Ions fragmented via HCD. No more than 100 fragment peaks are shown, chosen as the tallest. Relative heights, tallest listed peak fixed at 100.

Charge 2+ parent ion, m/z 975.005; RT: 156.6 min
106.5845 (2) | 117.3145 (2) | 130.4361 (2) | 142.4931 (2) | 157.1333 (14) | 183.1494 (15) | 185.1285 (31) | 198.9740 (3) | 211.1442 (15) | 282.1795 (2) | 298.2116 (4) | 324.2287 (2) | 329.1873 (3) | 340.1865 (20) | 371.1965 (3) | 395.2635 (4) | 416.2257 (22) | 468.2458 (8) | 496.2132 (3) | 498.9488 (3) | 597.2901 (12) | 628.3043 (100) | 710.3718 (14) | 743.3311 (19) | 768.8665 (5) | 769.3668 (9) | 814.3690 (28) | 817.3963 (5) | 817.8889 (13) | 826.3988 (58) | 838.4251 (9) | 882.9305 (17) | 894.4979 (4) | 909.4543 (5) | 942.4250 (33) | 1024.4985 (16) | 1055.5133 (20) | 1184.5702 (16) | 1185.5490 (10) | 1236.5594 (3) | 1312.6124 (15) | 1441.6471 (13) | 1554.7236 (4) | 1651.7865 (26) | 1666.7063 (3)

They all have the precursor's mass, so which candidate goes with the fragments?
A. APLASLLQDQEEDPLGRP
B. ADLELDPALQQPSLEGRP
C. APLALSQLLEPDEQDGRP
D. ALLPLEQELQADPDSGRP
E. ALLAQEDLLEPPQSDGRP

Chosen: D (ALLPLEQELQADPDSGRP). The b and y ion matches total 2 for A, 1 for B, 2 for C, 18 for D and 6 for E.

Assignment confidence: 0.99
Ion assignments: y6 = 628.3043; y15++ = 826.3988; y9 = 942.4250; b2 = 185.1285; y8 = 814.3690; y15 = 1651.7865; y4 = 416.2257; internal-PLE = 340.1865; y10 = 1055.5133; y7 = 743.3311; y16++ = 882.9305; y11 = 1184.5702; y12 = 1312.6124; internal-LP-CO = 183.1494; internal-LP = 211.1442; a2 = 157.1333; internal-PLEQEL = 710.3718; y13 = 1441.6471; y15-NH3++ = 817.8889; internal-PLEQE = 597.2901; y14-NH3++ = 769.3668; internal-PLEQ = 468.2458; y15-H2O++ = 817.3963; y14-H2O++ = 768.8665; b3 = 298.2116; b4 = 395.2635; y14 = 1554.7236; b8 = 894.4979; y3 = 329.1873; internal-LLP = 324.2287